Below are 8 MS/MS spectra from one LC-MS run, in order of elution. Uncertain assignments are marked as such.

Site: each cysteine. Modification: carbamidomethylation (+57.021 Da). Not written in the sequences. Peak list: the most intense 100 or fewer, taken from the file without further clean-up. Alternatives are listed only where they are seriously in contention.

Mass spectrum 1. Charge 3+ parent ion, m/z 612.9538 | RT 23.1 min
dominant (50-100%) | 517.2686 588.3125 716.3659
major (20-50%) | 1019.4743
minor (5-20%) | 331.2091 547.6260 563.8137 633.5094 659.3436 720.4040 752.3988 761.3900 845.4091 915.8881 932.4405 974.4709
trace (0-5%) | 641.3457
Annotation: 331.2091 y(3) +GVR; 517.2686 y(5) +GE; 588.3125 y(6) +A; 659.3436 y(7) +A; 716.3659 y(8) +G; 845.4091 y(9) +E; 932.4405 y(10) +S; 1019.4743 y(11) +S; 720.4040 b(8)-H3PO4
Match: SKAPGS(ph)PLSSEGAAGEGVR 0.65; S(ph)KAPGSPLSSEGAAGEGVR 0.25
Localization is not certain.

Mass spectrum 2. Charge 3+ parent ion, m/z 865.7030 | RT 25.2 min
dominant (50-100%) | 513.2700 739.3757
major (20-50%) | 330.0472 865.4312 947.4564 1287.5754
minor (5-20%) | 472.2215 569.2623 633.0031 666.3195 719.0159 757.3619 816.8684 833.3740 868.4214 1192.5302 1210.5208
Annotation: 513.2700 y(5); 739.3757 y(7) +PE; 868.4214 y(8) +E; 472.2215 b(4); 569.2623 b(5) +P; 666.3195 b(6) +P; 947.4564 b(9) +PPS; 1287.5754 b(13); 1210.5208 y(12)-H3PO4
Match: REEGPPPPSPDGASS(ph)DAEPEPPSGR 0.60; REEGPPPPSPDGAS(ph)SDAEPEPPSGR 0.25
Localization is not certain.

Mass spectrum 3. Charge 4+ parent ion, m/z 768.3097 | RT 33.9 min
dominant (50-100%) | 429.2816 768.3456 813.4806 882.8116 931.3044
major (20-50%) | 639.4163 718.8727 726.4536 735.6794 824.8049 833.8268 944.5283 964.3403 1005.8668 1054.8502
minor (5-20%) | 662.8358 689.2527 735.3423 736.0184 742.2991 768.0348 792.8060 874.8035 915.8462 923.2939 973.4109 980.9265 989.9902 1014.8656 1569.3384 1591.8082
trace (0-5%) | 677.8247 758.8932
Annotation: 429.2816 y(4); 639.4163 y(6) +PL; 726.4536 y(7) +S; 813.4806 y(8) +S; 944.5283 y(9) +M; 973.4109 b(9)-H3PO4; 882.8116 b(15)-H3PO4^2; 923.2939 b(15)-NH3^2; 964.3403 b(16)-H3PO4^2; 1014.8656 b(17)-H3PO4^2; 1054.8502 b(17)-H2O^2
Match: GRLDSS(ph)EMDHS(ph)ENEDYTMSSPLPGKK 0.45; GRLDS(ph)SEMDHS(ph)ENEDYTMSSPLPGKK 0.35; GRLDS(ph)S(ph)EMDHSENEDYTMSSPLPGKK 0.10
Localization is not certain.

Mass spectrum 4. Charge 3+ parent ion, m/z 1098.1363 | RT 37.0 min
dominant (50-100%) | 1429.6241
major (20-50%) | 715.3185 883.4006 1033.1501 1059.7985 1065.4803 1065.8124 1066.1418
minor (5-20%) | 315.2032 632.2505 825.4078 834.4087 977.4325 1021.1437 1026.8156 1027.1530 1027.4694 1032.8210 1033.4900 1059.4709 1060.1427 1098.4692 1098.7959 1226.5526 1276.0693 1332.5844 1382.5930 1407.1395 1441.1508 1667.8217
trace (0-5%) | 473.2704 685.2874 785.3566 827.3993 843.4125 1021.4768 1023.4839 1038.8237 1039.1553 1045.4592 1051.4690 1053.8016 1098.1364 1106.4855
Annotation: 315.2032 y(3) +PAK; 473.2704 y(5) +GT; 977.4325 y(10); 1106.4855 y(11) +E; 1332.5844 y(13) +PE; 1429.6241 y(14) +P; 715.3185 y(14)^2; 1226.5526 y(25)-H3PO4^2; 1276.0693 y(26)-H3PO4^2; 883.4006 b(17)-H3PO4^2; 1065.4803 parent-H3PO4^3; 1098.1364 parent^3; 1065.8124 parent-H3PO4^3+i; 1066.1418 parent-H3PO4^3+2i
Match: KS(ph)SFNVSDVARPEAAGS(ph)PPEEGGCTEGTPAK 0.30; KSS(ph)FNVSDVARPEAAGS(ph)PPEEGGCTEGTPAK 0.30; KSSFNVS(ph)DVARPEAAGS(ph)PPEEGGCTEGTPAK 0.10; KS(ph)SFNVS(ph)DVARPEAAGSPPEEGGCTEGTPAK 0.05
Localization is not certain.

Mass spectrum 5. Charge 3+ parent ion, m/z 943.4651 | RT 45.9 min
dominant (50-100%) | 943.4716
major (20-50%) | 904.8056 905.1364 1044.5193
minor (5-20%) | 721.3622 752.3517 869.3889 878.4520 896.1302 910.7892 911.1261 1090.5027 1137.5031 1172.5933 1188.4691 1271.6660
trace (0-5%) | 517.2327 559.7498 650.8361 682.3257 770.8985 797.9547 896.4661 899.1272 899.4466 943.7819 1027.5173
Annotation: 1044.5193 y(9); 1172.5933 y(10) +K; 1271.6660 y(11) +V; 797.9547 y(14)^2 +PLL; 517.2327 b(5); 869.3889 b(8) +HTN; 1090.5027 b(20)-NH3^2; 910.7892 parent-H3PO4^3; 911.1261 parent-H3PO4^3+i
Match: RTGSDHTNPTS(ph)PLLVKPSDLLEENK 0.75; RTGSDHTNPT(ph)SPLLVKPSDLLEENK 0.10
Localization is not certain.

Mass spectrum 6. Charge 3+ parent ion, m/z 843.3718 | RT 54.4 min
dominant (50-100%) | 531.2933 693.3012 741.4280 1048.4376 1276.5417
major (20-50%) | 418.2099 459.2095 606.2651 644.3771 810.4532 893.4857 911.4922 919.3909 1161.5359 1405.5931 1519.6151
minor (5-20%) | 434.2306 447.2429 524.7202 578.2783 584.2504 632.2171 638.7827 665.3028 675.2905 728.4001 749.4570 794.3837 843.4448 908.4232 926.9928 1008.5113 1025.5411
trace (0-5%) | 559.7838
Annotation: 418.2099 y(4); 531.2933 y(5) +L; 644.3771 y(6) +L; 741.4280 y(7) +P; 908.4232 y(8) +S(ph); 606.2651 b(5); 693.3012 b(6) +S; 919.3909 b(8) +PE; 1048.4376 b(9) +E; 524.7202 b(9)^2; 1161.5359 b(10) +L; 1276.5417 b(11) +D; 638.7827 b(11)^2; 1405.5931 b(12) +E; 1519.6151 b(13) +N; 810.4532 y(8)-H3PO4; 911.4922 y(9)-H3PO4; 1025.5411 y(10)-H3PO4; 675.2905 b(6)-H2O; 665.3028 a(6)
Match: ASYHFSPEELDENTS(ph)PLLGDAR 0.99

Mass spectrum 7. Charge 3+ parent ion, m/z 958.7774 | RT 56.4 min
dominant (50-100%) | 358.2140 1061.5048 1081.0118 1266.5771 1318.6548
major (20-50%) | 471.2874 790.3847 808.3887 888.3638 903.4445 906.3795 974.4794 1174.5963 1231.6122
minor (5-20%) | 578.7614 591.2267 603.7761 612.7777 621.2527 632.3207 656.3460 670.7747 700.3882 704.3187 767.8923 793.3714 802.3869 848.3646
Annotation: 358.2140 y(3) +PNK; 471.2874 y(4) +I; 802.3869 y(7) +SED; 903.4445 y(8) +T; 974.4794 y(9) +A; 1061.5048 y(10) +S; 1174.5963 y(11) +I; 1231.6122 y(12) +G; 1318.6548 y(13) +S; 656.3460 b(6); 906.3795 b(8)-H3PO4; 670.7747 b(12)-H2O^2
Match: EVSSRPS(ph)T(ph)PGLSVVSGISATSEDIPNK 0.15; EVSS(ph)RPST(ph)PGLSVVSGISATSEDIPNK 0.15; EVS(ph)SRPST(ph)PGLSVVSGISATSEDIPNK 0.15; EVSSRPST(ph)PGLS(ph)VVSGISATSEDIPNK 0.05
Localization is not certain.

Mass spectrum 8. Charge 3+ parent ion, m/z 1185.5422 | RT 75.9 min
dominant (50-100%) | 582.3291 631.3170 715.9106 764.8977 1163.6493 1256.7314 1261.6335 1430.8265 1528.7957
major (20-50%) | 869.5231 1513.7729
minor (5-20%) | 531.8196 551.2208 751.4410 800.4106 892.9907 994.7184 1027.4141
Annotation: 869.5231 y(7); 1261.6335 y(10) +PQS(ph); 631.3170 y(10)^2; 1528.7957 y(13) +PAV; 764.8977 y(13)^2; 800.4106 y(14)^2 +A; 1163.6493 y(10)-H3PO4; 582.3291 y(10)-H3PO4^2; 1430.8265 y(13)-H3PO4; 715.9106 y(13)-H3PO4^2; 751.4410 y(14)-H3PO4^2
Match: SGEVDATS(ph)DQEESVAWALAPAVPQS(ph)PLKNELR 0.20; SGEVDATSDQEES(ph)VAWALAPAVPQS(ph)PLKNELR 0.15; S(ph)GEVDATSDQEESVAWALAPAVPQS(ph)PLKNELR 0.15; SGEVDAT(ph)SDQEESVAWALAPAVPQS(ph)PLKNELR 0.10
Localization is not certain.

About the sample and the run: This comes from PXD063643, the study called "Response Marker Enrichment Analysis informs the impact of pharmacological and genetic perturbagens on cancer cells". Sample origin: Homo sapiens. This study builds and validates an enrichment method, Response Marker Enrichment Analysis, for inferring the effects of drugs on cancer cells from proteomics data. In this phosphoproteomics set, three acute myeloid leukaemia cell lines (P31/FUJ, MV4-11, HL-60) were treated with cytarabine for 2, 6 or 24 hours or left as controls, in triplicate, to build compound activity marker signatures. The sample: strain: MV4-11; material: acute myeloid leukaemia cell line cells; health: acute myeloid leukaemia; treatment: cytarabine; dose: 2 µM; time: 2 h; extract: phosphopeptide enrichment (TiO2). The protease here was trypsin. Acquired on Q Exactive.